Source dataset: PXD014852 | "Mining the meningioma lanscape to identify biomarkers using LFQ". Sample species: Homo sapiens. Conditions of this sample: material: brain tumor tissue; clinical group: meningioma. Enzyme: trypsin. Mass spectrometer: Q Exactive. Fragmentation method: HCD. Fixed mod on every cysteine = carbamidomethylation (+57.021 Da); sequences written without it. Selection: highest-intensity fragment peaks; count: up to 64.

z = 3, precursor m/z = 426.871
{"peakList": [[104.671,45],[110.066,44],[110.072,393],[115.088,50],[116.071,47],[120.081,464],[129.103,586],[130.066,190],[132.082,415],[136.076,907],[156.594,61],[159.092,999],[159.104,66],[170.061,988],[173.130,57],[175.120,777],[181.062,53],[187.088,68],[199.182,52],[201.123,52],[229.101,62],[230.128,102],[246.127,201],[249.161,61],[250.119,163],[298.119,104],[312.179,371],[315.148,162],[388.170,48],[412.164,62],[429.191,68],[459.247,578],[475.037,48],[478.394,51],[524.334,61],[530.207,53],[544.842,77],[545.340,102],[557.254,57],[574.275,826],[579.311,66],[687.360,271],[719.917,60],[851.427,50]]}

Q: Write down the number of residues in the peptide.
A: It has 9 residues.

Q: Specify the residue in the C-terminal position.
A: R, that is, arginine.

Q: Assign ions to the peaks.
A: [(175.120, "y1"), (312.179, "y2"), (156.594, "y2^2"), (459.247, "y3"), (230.128, "y3^2"), (574.275, "y4"), (687.360, "y5"), (315.148, "b2"), (429.191, "b3"), (557.254, "y4-17"), (298.119, "b2-17"), (412.164, "b3-17"), (110.072, "Imm-H"), (120.081, "Imm-F"), (136.076, "Imm-Y"), (159.092, "Imm-W")]

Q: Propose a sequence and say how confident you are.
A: WQNYLDFHR
Chance of being right: 0.99

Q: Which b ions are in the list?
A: b2 and b3.

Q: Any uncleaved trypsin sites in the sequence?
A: None.

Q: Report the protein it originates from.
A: Cytochrome c oxidase subunit 6B1 (COX6B1, P14854), residues 31 to 39.

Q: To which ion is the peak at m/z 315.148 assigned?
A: The ion b2 gives the peak at m/z 315.148; it corresponds to the first 2 residues (WQ), charge 1+.